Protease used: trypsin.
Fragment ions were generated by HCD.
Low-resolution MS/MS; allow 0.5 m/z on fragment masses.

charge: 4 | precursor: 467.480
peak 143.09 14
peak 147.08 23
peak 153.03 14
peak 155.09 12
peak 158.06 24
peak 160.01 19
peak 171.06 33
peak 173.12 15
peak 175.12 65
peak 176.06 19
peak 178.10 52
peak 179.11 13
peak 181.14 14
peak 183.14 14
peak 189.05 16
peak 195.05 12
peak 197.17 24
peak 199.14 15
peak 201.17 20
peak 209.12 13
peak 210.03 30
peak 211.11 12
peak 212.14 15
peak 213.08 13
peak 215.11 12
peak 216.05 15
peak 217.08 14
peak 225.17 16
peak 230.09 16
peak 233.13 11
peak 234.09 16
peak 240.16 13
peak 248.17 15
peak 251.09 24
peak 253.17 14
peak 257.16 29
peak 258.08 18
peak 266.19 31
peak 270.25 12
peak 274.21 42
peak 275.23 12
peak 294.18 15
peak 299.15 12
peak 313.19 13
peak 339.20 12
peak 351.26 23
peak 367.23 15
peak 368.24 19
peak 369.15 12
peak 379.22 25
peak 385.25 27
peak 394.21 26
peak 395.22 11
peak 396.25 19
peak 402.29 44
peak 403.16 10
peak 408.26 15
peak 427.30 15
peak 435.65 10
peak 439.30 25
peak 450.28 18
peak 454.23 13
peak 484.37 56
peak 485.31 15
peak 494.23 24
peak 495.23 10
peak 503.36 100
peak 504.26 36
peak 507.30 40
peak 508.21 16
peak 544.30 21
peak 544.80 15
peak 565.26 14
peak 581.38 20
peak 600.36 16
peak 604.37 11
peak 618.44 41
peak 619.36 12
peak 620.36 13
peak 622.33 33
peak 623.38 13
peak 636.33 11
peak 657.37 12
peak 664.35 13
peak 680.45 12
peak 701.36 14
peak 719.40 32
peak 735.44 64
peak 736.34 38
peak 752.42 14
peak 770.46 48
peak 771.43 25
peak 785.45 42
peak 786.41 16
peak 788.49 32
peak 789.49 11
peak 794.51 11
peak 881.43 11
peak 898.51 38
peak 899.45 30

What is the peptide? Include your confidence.
LGAHQLDYYSTDTQVR [high]

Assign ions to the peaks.
175.12 -> y(1), 274.21 -> y(2), 402.29 -> y(3), 503.36 -> y(4), 618.44 -> y(5), 719.40 -> y(6), 171.06 -> b(2), 379.22 -> b(4), 507.30 -> b(5), 620.36 -> b(6), 735.44 -> b(7), 368.24 -> b(7) 2+, 898.51 -> b(8), 257.16 -> y(2)-NH3, 385.25 -> y(3)-NH3, 600.36 -> y(5)-H2O, 701.36 -> y(6)-H2O, 403.16 -> y(3) iso1, 504.26 -> y(4) iso1, 508.21 -> b(5) iso1, 619.36 -> y(5) iso1, 736.34 -> b(7) iso1

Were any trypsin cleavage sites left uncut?
Count: 0.